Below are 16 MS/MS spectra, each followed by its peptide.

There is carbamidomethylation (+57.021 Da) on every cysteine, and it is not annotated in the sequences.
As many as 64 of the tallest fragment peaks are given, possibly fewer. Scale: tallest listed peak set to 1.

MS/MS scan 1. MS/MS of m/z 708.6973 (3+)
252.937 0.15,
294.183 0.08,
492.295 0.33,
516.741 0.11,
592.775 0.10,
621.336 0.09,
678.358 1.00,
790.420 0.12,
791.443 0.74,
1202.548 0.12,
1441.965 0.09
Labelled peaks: 492.30 [y4] | 621.34 [y5] | 678.36 [y6] | 791.44 [y7] | 516.74 [b8++] | 1202.55 [b10-H2O]
Proposed sequence: EDFQHYVLSTILGEFLGR, probable, 90%
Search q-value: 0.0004

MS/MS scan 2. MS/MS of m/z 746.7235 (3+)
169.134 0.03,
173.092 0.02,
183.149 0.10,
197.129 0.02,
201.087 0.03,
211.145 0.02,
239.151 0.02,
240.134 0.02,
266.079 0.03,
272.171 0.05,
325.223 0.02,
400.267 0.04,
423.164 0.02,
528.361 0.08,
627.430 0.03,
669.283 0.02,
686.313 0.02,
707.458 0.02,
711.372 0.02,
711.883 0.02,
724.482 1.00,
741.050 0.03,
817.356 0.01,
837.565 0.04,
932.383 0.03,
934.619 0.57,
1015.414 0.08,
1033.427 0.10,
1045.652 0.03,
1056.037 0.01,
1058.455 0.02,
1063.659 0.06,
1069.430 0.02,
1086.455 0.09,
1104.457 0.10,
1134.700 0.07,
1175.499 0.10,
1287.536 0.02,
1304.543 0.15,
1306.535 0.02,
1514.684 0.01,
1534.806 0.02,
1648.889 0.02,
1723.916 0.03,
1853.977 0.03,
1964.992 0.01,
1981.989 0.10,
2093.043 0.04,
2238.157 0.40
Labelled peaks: 272.17 [y2] | 400.27 [y3] | 528.36 [y4] | 627.43 [y5] | 724.48 [y6] | 837.57 [y7] | 934.62 [y8] | 1063.66 [y9] | 1134.70 [y10] | 1723.92 [y16] | 1981.99 [y18] | 686.31 [b6] | 817.36 [b7] | 932.38 [b8] | 1033.43 [b9] | 1104.46 [b10] | 1175.50 [b11] | 1304.54 [b12] | 1514.68 [b14] | 707.46 [y6-NH3] | 1045.65 [y9-H2O] | 1648.89 [y15-H2O] | 1964.99 [y18-NH3] | 2093.04 [y19-NH3] | 239.15 [b2-H2O] | 240.13 [b2-NH3] | 669.28 [b6-NH3] | 1015.41 [b9-H2O] | 1086.46 [b10-H2O] | 741.05 [precursor-NH3+++] | 2238.16 [precursor] | 169.13 [PV-CO internal] | 173.09 [TA internal] | 183.15 [PI-CO internal] | 197.13 [PV internal] | 201.09 [AE internal] | 211.15 [PI internal] | 325.22 [PVK internal]
Proposed sequence: KQEEGNMDTAAEPIPVKKPR, secure, 99%
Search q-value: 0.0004

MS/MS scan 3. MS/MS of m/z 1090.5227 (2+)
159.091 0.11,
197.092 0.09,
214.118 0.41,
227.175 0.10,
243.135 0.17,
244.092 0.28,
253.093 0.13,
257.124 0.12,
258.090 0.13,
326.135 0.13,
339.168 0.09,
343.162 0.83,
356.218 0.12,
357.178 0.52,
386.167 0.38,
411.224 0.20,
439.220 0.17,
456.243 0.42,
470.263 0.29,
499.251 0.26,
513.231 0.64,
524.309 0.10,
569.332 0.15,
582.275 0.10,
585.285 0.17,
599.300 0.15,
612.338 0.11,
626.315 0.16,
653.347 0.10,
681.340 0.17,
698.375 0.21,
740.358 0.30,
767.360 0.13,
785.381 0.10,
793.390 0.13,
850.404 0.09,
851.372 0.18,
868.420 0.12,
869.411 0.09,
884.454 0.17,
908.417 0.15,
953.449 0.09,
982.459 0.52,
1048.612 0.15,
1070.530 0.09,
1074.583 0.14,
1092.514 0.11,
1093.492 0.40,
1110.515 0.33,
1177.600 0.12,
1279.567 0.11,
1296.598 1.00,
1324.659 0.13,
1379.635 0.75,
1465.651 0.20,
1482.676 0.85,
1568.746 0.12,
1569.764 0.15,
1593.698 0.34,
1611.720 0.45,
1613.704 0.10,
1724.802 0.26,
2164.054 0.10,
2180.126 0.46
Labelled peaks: 513.23 [y4] | 626.32 [y5] | 740.36 [y6] | 868.42 [y7] | 982.46 [y8] | 1110.52 [y9] | 1296.60 [y10] | 1482.68 [y11] | 1611.72 [y12] | 1724.80 [y13] | 214.12 [b2] | 343.16 [b3] | 456.24 [b4] | 569.33 [b5] | 698.38 [b6] | 884.45 [b7] | 1070.53 [b8] | 243.14 [y2-H2O] | 850.40 [y7-H2O] | 1092.51 [y9-H2O] | 1093.49 [y9-NH3] | 1279.57 [y10-NH3] | 1465.65 [y11-NH3] | 1593.70 [y12-H2O] | 197.09 [b2-NH3] | 326.14 [b3-NH3] | 439.22 [b4-NH3] | 681.34 [b6-NH3] | 227.18 [LL internal] | 244.09 [NE internal] | 253.09 [HD internal] | 339.17 [NEL-H2O internal] | 356.22 [ELL internal] | 357.18 [NEL internal] | 470.26 [NELL internal] | 159.09 [imm W]
Proposed sequence: VNELLEWWQNQNIHDEL, secure, 99%
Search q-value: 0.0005

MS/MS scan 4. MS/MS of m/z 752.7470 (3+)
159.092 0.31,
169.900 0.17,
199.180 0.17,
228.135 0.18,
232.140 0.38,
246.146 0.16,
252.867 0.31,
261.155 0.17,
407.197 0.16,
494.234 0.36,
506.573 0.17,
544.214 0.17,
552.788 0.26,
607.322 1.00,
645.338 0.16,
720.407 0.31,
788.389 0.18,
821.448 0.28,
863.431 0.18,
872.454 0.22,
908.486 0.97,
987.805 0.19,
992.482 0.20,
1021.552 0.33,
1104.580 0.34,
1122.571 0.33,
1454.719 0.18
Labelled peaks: 232.14 [y2] | 494.23 [y4] | 607.32 [y5] | 720.41 [y6] | 821.45 [y7] | 908.49 [y8] | 1021.55 [y9] | 228.14 [b2] | 1122.57 [b10] | 1104.58 [b10-H2O] | 552.79 [b10-H2O++]
Proposed sequence: VQLSVHDIETILSTLIFDGR, probable, 90%
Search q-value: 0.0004

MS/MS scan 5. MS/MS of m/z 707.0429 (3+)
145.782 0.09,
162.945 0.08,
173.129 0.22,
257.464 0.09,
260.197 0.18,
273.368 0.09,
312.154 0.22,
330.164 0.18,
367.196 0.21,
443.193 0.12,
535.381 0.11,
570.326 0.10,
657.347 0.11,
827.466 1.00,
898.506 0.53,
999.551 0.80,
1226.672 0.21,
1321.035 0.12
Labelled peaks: 260.20 [y2] | 570.33 [y4] | 827.47 [y7] | 898.51 [y8] | 999.55 [y9] | 1226.67 [y12] | 330.16 [b3] | 312.15 [b3-H2O] | 443.19 [b4-H2O]
Proposed sequence: ESLMYGIVGGLTAGSLYFLK, probable, 90%
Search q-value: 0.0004

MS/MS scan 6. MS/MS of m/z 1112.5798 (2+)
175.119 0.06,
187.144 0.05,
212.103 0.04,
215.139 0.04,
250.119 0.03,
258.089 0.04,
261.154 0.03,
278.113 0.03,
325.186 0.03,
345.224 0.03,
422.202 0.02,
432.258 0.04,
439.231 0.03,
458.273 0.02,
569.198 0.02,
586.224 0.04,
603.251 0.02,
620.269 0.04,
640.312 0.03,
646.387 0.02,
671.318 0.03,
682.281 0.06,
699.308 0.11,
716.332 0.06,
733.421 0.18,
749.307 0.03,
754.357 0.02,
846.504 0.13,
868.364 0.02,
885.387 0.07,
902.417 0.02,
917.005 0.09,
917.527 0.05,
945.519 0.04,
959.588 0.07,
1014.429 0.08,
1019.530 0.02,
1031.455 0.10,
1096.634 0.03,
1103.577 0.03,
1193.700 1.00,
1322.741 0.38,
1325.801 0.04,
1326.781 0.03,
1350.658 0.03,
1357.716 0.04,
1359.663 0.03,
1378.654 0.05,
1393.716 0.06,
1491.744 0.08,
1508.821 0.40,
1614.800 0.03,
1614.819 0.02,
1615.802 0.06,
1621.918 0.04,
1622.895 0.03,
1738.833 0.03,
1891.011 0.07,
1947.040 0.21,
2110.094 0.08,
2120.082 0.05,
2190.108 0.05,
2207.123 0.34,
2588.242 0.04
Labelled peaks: 175.12 [y1] | 345.22 [y3] | 432.26 [y4] | 646.39 [y6] | 733.42 [y7] | 846.50 [y8] | 959.59 [y9] | 1193.70 [y11] | 1322.74 [y12] | 1508.82 [y13] | 1621.92 [y14] | 917.01 [y16++] | 945.52 [y17++] | 1947.04 [y18] | 2110.09 [y19] | 278.11 [b2] | 603.25 [b6] | 716.33 [b7] | 902.42 [b8] | 1031.46 [b9] | 1378.65 [b12] | 1491.74 [b13] | 586.22 [b6-NH3] | 699.31 [b7-NH3] | 885.39 [b8-NH3] | 1014.43 [b9-NH3] | 250.12 [a2] | 1350.66 [a12] | 1103.58 [precursor-H2O++] | 187.14 [TL-CO internal] | 212.10 [PN internal] | 215.14 [TL internal] | 325.19 [PNL internal] | 640.31 [PNLWE internal]
Proposed sequence: NYGGPNLWEPHLISTLSGIR, secure, 99%
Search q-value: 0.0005

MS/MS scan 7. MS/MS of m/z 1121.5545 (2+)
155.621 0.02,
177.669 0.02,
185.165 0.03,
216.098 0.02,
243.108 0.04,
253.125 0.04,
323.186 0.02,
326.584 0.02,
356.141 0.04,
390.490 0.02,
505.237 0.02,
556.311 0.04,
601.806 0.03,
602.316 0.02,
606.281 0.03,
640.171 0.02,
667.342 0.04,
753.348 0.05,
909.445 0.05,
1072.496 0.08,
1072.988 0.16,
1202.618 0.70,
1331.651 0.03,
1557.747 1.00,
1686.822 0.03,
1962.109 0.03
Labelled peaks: 505.24 [y4] | 606.28 [y5] | 753.35 [y6] | 909.45 [y8] | 1202.62 [y11] | 601.81 [y11++] | 1331.65 [y12] | 1557.75 [y14] | 1686.82 [y15] | 556.31 [b5] | 667.34 [b6-H2O] | 185.17 [a2] | 216.10 [NT internal] | 243.11 [QN internal]
Proposed sequence: IVQNTEPEEPPVGVFTSENR, probable, 90%
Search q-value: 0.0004

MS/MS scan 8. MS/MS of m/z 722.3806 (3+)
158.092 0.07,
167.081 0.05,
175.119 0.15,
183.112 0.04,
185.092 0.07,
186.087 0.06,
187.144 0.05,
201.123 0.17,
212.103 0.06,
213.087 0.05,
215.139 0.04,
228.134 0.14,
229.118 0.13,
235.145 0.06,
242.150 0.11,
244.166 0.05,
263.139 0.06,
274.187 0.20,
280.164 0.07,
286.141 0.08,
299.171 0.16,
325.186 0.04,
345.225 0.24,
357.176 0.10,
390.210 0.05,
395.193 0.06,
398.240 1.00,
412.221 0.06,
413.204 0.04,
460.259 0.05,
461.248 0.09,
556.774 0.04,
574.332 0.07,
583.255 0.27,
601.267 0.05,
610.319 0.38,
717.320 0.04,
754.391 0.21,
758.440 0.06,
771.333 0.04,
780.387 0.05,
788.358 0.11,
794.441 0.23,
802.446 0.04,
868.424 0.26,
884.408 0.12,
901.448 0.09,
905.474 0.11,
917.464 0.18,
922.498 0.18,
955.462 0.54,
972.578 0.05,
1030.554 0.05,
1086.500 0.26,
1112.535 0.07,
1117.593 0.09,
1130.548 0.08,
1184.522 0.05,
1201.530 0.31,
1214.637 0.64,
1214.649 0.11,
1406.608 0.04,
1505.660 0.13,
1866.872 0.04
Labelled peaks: 244.17 [y2] | 398.24 [y4] | 610.32 [y6] | 794.44 [y8] | 922.50 [y9] | 228.13 [b2] | 717.32 [b6] | 788.36 [b7] | 901.45 [b8] | 1130.55 [b10] | 905.47 [y9-NH3] | 771.33 [b7-NH3] | 884.41 [b8-NH3] | 1112.54 [b10-H2O]
Proposed sequence: LNMTQEAIQTLQALPDPGPK, secure, 99%
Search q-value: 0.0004

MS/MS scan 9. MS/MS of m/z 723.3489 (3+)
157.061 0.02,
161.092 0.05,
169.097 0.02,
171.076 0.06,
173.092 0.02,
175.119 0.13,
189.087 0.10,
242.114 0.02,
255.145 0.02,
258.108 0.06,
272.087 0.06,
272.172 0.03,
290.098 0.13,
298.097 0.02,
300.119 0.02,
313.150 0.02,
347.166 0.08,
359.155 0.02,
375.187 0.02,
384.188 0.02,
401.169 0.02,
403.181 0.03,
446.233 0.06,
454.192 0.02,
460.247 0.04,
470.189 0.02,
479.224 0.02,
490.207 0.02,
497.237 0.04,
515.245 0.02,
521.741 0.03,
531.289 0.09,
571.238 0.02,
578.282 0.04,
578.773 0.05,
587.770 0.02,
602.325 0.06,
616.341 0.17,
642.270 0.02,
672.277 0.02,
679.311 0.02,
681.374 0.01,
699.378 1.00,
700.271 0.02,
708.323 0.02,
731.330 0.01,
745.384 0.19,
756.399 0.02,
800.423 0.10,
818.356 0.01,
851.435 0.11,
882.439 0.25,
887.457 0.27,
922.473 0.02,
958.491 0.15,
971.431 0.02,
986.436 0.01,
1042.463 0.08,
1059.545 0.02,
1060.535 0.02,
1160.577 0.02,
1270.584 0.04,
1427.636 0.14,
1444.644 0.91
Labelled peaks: 175.12 [y1] | 272.17 [y2] | 460.25 [y4] | 531.29 [y5] | 602.33 [y6] | 699.38 [y7] | 800.42 [y8] | 887.46 [y9] | 958.49 [y10] | 1059.55 [y11] | 1160.58 [y12] | 189.09 [b2] | 255.15 [y2-NH3] | 681.37 [y7-H2O] | 171.08 [b2-H2O] | 258.11 [b3-H2O] | 359.16 [b4-H2O] | 731.33 [b8-H2O] | 818.36 [b9-H2O] | 161.09 [a2] | 169.10 [PA internal] | 173.09 [TA internal] | 375.19 [ATTT internal] | 403.18 [TETA internal]
Proposed sequence: STSTETAASATTTASTPAASTPR, secure, 99%
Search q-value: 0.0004

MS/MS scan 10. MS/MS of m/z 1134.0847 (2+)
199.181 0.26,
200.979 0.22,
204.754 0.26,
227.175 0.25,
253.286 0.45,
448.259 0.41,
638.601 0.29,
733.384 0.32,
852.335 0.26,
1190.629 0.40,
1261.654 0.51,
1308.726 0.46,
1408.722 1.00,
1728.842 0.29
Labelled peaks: 448.26 [y4] | 733.38 [y7] | 1190.63 [y11] | 1261.65 [y12] | 1408.72 [y13] | 227.18 [b2] | 199.18 [a2]
Proposed sequence: LIGQQGDFFANMIVDAVMAVK, probable, 90%
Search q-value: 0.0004

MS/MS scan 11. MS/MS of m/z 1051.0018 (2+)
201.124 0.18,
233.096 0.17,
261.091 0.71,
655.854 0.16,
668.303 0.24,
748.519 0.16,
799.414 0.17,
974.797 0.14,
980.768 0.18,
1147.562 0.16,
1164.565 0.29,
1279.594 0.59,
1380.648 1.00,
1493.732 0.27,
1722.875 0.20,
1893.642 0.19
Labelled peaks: 668.30 [y5] | 1164.57 [y10] | 1279.59 [y11] | 1380.65 [y12] | 1493.73 [y13] | 261.09 [b2] | 1147.56 [b10] | 233.10 [a2] | 201.12 [IS internal]
Proposed sequence: MEISFLTDLPSAQEMNFK, probable, 90%
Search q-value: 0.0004

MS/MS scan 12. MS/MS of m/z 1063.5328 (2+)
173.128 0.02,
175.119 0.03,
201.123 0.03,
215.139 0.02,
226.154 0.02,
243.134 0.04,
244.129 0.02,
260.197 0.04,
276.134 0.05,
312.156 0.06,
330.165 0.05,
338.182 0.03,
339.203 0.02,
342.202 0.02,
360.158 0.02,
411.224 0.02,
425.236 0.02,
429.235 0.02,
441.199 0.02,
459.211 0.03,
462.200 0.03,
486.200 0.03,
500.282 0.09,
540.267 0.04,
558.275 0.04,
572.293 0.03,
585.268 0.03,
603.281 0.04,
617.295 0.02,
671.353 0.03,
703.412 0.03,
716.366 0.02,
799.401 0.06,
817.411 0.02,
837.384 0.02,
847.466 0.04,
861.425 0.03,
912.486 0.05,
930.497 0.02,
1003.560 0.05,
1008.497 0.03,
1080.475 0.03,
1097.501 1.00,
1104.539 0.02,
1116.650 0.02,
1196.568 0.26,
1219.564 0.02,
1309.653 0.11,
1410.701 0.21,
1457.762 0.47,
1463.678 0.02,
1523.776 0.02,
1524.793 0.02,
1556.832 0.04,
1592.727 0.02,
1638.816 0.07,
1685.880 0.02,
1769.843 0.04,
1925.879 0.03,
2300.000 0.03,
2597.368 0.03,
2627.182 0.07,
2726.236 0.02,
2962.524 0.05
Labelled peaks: 175.12 [y1] | 338.18 [y2] | 837.38 [y7] | 1097.50 [y9] | 1196.57 [y10] | 1309.65 [y11] | 1410.70 [y12] | 1523.78 [y13] | 1638.82 [y14] | 1769.84 [y15] | 244.13 [b3] | 603.28 [b6] | 716.37 [b7] | 817.41 [b8] | 930.50 [b9] | 1080.48 [y9-NH3] | 339.20 [b4-H2O] | 585.27 [b6-H2O] | 799.40 [b8-H2O] | 912.49 [b9-H2O] | 173.13 [SI-CO internal] | 201.12 [SI internal] | 215.14 [IT internal] | 312.16 [DIT-H2O internal] | 330.17 [DIT internal] | 360.16 [IMD internal]
Proposed sequence: VGSIMDITLVPYGNAQEYR, secure, 99%
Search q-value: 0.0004

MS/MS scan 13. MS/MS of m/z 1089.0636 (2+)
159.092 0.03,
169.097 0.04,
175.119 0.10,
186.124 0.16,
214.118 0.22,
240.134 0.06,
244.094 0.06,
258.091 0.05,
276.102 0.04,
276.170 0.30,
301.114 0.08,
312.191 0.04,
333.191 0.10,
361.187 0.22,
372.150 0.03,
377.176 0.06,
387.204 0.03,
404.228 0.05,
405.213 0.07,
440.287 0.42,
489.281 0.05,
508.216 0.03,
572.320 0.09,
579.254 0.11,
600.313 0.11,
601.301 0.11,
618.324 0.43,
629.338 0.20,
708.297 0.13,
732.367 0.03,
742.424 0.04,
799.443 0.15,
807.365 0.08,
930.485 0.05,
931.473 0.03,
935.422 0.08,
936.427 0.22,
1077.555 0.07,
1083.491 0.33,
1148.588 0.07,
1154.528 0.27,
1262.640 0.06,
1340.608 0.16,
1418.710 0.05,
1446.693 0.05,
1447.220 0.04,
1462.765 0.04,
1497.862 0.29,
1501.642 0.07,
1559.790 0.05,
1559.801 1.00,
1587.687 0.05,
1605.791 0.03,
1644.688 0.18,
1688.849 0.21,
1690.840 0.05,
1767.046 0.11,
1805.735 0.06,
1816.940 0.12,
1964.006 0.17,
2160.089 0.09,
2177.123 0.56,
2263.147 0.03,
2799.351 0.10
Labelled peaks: 333.19 [y2] | 404.23 [y3] | 572.32 [y5] | 629.34 [y6] | 742.42 [y7] | 799.44 [y8] | 930.49 [y9] | 1077.56 [y10] | 1148.59 [y11] | 1262.64 [y12] | 1559.80 [y15] | 1688.85 [y16] | 1816.94 [y17] | 1964.01 [y18] | 214.12 [b2] | 361.19 [b3] | 489.28 [b4] | 618.32 [b5] | 387.20 [y3-NH3] | 600.31 [b5-H2O] | 601.30 [b5-NH3] | 186.12 [a2] | 2177.12 [precursor] | 169.10 [PA internal] | 240.13 [PAA internal] | 276.17 [FK internal] | 405.21 [FKE internal] | 159.09 [imm W]
Proposed sequence: NVFKEPSLNAFMGLGPAAWK, secure, 99%
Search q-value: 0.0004

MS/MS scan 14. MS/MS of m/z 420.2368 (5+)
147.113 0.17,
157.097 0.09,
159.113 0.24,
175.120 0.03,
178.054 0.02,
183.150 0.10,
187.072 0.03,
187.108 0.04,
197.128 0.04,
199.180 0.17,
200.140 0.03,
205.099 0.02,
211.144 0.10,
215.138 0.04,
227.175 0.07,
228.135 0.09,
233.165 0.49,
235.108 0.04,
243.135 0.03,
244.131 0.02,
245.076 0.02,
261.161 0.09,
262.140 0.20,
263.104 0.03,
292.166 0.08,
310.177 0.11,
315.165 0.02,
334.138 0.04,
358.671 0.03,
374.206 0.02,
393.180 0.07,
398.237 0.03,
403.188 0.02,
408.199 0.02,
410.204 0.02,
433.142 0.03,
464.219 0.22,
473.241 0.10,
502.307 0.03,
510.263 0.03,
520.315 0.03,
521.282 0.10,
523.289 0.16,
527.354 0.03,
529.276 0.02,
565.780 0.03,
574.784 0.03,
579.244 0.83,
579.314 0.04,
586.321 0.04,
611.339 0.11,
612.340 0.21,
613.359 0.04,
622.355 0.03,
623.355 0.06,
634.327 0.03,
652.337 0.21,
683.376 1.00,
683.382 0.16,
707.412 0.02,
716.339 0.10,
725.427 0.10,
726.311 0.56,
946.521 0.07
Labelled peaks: 147.11 [y1] | 946.52 [y8] | 652.34 [y11++] | 228.14 [b2] | 315.17 [b3] | 529.28 [y9-H2O++] | 200.14 [a2]
Proposed sequence: VQSLLRPVEEGEDEIKKK, probable, 90%
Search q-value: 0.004

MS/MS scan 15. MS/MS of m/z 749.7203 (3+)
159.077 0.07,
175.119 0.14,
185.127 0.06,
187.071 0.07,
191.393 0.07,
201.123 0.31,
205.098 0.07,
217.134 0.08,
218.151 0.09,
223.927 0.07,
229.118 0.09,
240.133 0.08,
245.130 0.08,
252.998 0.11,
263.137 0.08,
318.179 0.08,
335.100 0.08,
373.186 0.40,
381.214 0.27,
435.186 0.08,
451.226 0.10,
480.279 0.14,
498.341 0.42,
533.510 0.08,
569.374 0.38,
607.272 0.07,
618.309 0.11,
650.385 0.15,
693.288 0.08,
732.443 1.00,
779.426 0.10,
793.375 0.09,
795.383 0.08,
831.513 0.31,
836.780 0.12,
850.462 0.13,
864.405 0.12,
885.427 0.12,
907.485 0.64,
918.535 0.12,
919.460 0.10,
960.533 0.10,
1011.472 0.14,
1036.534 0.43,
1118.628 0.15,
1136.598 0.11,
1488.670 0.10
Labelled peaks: 175.12 [y1] | 498.34 [y4] | 569.37 [y5] | 732.44 [y6] | 831.51 [y7] | 960.53 [y8] | 1118.63 [y10] | 185.13 [b2] | 885.43 [b8] | 795.38 [y14-NH3++]
Proposed sequence: IADEVIDELMSAEVYAPLLR, probable, 90%
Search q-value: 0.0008

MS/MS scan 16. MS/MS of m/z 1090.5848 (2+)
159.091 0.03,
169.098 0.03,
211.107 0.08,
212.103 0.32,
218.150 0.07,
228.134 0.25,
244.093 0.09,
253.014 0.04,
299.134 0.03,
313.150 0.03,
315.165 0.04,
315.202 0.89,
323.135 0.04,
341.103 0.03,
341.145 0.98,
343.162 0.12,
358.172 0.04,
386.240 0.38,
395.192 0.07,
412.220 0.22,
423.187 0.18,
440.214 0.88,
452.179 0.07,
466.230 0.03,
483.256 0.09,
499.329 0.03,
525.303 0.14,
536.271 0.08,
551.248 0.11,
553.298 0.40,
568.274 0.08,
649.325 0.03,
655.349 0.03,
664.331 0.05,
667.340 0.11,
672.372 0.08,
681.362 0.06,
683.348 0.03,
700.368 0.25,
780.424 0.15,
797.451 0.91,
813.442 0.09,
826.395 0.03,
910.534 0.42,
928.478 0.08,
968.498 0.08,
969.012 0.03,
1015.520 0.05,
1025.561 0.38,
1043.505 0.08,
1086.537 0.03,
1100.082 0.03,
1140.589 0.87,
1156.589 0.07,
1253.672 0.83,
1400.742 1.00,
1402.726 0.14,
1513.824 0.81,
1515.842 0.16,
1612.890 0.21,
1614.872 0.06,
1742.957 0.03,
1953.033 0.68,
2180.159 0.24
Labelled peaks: 218.15 [y2] | 315.20 [y3] | 386.24 [y4] | 797.45 [y8] | 910.53 [y9] | 1025.56 [y10] | 1140.59 [y11] | 1253.67 [y12] | 1400.74 [y13] | 1513.82 [y14] | 1612.89 [y15] | 1953.03 [y18] | 228.13 [b2] | 568.27 [b5] | 667.34 [b6] | 780.42 [b7] | 968.50 [y18-NH3++] | 211.11 [b2-NH3] | 551.25 [b5-NH3] | 649.33 [b6-H2O] | 2180.16 [precursor] | 169.10 [AP internal] | 212.10 [PN internal] | 244.09 [NE internal] | 299.13 [PSN internal] | 315.17 [SNL internal] | 323.14 [PNE-H2O internal] | 341.15 [PNE internal] | 343.16 [NEV internal] | 412.22 [LPSN internal] | 440.21 [PNEV internal] | 483.26 [PSNLA internal] | 553.30 [PNEVL internal] | 700.37 [PNEVLF internal]
Proposed sequence: VQPNEVLFLDDLPSNLAPAK, secure, 99%
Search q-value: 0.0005

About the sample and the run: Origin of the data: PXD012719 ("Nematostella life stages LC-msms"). The origin of the sample is Nematostella vectensis. Peptides were produced with trypsin as the protease. Instrument = Q Exactive. Fragment peaks have been charge-reduced to 1+ wherever their charge could be determined.